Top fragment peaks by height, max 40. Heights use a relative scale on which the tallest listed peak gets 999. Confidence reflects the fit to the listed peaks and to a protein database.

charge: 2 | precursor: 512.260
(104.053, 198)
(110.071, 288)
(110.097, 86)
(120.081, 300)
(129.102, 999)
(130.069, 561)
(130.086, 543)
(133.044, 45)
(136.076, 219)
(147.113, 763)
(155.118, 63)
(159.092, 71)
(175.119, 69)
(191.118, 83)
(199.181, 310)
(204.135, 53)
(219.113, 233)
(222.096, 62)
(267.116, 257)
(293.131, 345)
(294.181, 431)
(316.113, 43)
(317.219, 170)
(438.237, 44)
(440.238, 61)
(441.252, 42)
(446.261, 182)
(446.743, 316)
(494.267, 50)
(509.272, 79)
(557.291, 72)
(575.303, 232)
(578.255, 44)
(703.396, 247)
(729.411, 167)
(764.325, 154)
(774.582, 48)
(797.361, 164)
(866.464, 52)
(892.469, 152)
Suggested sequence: (+26)-MYKEEGLK [fair, 80%]; something unlisted [speculative, 20%]
Measured neutral mass: 1022.505 Da
Peak assignments: {"147.113": "y1", "317.219": "y3", "446.261": "y4", "575.303": "y5", "703.396": "y6", "866.464": "y7", "578.255": "b4", "764.325": "b6", "129.102": "y1-H2O", "130.086": "y1-NH3", "557.291": "y5-H2O", "130.069": "a1", "293.131": "a2", "316.113": "internal EEG", "104.053": "immonium M", "136.076": "immonium Y"}

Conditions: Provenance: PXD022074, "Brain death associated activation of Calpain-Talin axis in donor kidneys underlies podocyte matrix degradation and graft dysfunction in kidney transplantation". Organism: Homo sapiens. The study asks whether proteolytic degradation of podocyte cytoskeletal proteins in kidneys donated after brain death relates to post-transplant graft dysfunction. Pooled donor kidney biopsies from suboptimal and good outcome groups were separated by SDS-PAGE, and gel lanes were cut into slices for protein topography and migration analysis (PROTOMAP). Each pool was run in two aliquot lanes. Experimental condition: run type: fraction series; material: kidney cortex biopsy, pooled; fraction: gel slice 17. The proteins were cleaved with trypsin. The measurements were made on Q Exactive HF.